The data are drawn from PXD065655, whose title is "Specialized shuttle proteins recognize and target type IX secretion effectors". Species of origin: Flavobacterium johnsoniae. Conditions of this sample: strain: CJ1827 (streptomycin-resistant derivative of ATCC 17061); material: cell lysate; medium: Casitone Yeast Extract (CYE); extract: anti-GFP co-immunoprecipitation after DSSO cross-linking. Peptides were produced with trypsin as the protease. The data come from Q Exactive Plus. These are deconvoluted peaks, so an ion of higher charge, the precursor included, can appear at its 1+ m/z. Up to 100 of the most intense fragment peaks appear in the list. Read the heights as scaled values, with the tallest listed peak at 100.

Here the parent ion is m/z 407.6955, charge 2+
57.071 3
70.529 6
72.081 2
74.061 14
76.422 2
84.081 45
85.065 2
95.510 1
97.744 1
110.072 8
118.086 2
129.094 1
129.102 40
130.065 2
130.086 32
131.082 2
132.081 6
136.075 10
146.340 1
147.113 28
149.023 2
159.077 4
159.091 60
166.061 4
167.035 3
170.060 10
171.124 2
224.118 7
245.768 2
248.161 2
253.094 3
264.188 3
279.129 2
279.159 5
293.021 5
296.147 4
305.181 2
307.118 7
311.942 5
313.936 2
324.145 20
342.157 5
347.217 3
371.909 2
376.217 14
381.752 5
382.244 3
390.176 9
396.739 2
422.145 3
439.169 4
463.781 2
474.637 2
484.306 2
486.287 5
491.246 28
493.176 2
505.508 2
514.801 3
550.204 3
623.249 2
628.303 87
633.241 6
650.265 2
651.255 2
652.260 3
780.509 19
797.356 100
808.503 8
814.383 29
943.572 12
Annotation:
m/z 147.113: y1
m/z 248.161: y2
m/z 305.181: y3
m/z 376.217: y4
m/z 491.246: y5
m/z 628.303: y6
m/z 324.145: b2
m/z 439.169: b3
m/z 129.102: y1-H2O
m/z 130.086: y1-NH3
m/z 650.265: b6-H2O
m/z 296.147: a2
m/z 814.383: p
m/z 74.061: imm. T
m/z 84.081: imm. K-NH3
m/z 110.072: imm. H
m/z 159.091: imm. W
Top candidate: WHDAGTK
Posterior probability: 0.99
PTMs: none
Formula: C36H51N11O11
Error: -0.6 ppm
Share of listed intensity explained: 57%
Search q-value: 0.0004
Observed mass: 813.376 Da
Residues the ladder does not order: none